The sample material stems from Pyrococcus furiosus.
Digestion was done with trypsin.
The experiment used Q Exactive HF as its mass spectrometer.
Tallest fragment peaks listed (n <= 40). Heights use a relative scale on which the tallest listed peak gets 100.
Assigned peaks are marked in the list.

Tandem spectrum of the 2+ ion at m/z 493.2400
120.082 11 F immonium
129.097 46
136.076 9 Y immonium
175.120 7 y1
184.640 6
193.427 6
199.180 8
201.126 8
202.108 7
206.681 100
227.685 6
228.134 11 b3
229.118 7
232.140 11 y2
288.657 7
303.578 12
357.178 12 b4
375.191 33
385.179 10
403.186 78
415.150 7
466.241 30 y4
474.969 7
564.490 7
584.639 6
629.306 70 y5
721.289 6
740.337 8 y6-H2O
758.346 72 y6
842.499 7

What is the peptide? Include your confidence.
* AGVEYSFGR (99%)

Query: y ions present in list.
y1, y2, y4, y5 and y6.

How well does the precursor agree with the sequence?
The mass error is -1.1 ppm, as the calculated m/z is 493.2405.